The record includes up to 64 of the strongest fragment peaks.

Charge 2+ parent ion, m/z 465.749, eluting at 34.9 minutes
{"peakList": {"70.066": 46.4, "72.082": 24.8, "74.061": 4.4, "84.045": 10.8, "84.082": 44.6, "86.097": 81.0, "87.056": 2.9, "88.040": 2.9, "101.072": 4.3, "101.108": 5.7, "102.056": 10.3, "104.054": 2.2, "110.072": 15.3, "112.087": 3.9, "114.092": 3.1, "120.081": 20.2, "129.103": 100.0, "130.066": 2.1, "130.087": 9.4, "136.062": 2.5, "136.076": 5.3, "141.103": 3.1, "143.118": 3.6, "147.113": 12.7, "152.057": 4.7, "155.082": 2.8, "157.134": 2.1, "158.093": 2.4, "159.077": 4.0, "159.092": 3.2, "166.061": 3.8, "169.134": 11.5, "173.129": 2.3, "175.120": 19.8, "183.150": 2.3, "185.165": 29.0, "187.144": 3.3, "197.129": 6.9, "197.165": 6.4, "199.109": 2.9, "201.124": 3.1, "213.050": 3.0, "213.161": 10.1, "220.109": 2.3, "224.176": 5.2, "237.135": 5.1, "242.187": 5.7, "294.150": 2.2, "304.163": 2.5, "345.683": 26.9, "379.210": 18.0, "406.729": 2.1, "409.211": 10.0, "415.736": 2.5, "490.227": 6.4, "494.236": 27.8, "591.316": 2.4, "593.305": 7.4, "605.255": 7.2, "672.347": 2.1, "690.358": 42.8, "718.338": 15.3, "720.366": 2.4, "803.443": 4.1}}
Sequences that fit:
1) LPESLM[Oxidation]PK | 55%
2) anything else | 45%
Matched peaks: 147.113: y1 +K, 591.316: y5, 720.366: y6 +E, 409.211: y7^2 +P, 129.103: y1-H2O, 130.087: y1-NH3, 183.150: a2, 70.066: Imm-P, 84.045: Imm-E-H2O, 84.082: Imm-K-NH3, 86.097: Imm-L/I, 101.108: Imm-K, 102.056: Imm-E, 104.054: Imm-M

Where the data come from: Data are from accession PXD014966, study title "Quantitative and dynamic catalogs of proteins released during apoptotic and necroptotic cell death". Derived from Homo sapiens. Sample details: treatment: vehicle (DMSO); time: 7 h; method: label-free. Proteins were subjected to digestion with trypsin. Note that fragmentation was by HCD.